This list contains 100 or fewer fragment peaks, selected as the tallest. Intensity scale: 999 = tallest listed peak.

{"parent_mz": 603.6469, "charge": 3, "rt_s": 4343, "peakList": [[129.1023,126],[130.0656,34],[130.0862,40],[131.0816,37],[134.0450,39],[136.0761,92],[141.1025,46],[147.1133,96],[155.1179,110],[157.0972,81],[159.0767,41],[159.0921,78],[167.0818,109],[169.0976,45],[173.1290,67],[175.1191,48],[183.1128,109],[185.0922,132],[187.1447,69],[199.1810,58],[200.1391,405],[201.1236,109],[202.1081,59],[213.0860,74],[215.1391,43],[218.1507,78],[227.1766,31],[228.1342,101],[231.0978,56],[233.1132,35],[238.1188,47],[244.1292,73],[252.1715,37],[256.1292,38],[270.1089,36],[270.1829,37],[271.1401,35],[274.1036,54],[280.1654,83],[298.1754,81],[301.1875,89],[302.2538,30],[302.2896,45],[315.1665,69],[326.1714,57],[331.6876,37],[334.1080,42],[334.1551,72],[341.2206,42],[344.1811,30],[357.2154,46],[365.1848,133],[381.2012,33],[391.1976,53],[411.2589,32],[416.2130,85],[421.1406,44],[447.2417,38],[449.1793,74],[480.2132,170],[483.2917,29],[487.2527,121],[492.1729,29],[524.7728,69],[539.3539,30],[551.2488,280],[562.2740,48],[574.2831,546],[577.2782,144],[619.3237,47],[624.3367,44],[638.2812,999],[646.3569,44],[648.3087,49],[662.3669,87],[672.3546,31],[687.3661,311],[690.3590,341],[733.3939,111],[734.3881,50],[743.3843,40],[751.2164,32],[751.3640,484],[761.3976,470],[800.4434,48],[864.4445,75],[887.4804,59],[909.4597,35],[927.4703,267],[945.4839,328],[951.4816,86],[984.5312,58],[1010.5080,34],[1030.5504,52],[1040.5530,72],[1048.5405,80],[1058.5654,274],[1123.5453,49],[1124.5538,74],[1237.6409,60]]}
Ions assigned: 147.1133 y1; 218.1507 y2; 365.1848 y3; 480.2132 y4; 551.2488 y5; 638.2812 y6; 751.3640 y7; 864.4445 y8; 951.4816 y9; 1048.5405 y10; 524.7728 y10++; 244.1292 b2; 391.1976 b3; 577.2782 b4; 690.3590 b5; 761.3976 b6; 381.2012 b6++; 945.4839 b8; 1058.5654 b9; 129.1023 y1-H2O; 130.0862 y1-NH3; 200.1391 y2-H2O; 201.1236 y2-NH3; 301.1875 y3-CH4SO; 416.2130 y4-CH4SO; 487.2527 y5-CH4SO; 574.2831 y6-CH4SO; 687.3661 y7-CH4SO; 887.4804 y9-CH4SO; 984.5312 y10-CH4SO; 672.3546 b5-H2O; 743.3843 b6-H2O; 927.4703 b8-H2O; 1040.5530 b9-H2O; 662.3669 a5; 131.0816 internal SA-CO; 141.1025 internal AP-CO; 157.0972 internal PS-CO; 159.0767 internal SA; 167.0818 internal PS-H2O; 169.0976 internal AP; 185.0922 internal PS; 199.1810 internal IL-CO; 227.1766 internal IL; 238.1188 internal APS-H2O; 256.1292 internal APS; 274.1036 internal SAD; 280.1654 internal PSI-H2O; 298.1754 internal PSI; 334.1080 internal ADM(ox); 334.1551 internal FW; 411.2589 internal PSIL; 421.1406 internal SADM(ox); 447.2417 internal FWI; 449.1793 internal DFW; 159.0921 W immonium
Putative IDs:
  KDFWIAPSILSADM(ox)AK | 0.99
Mods: oxidation on M14; Chemical formula: C83H129N19O24S; Calculated mass: 1807.9179 Da; Intensity explained: 78%; Cleavages seen: 14 of 15; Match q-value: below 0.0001; Protein: Ribulose-phosphate 3-epimerase (RPE, D8LBH8); Taxon: Ectocarpus siliculosus; Observed mass: 1807.919 Da; Residues the ladder does not order: K1-D2

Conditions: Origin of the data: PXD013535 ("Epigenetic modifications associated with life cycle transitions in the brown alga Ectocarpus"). The sample under study is from Ectocarpus siliculosus. Conditions of this sample: strain: Ec32; material: histones from isolated nuclei; extract: acid-extracted histones, SDS-PAGE gel band, protease digest. The proteins had been digested by trypsin. Mass spectrometer: Q Exactive HF-X. Fragmentation method: HCD.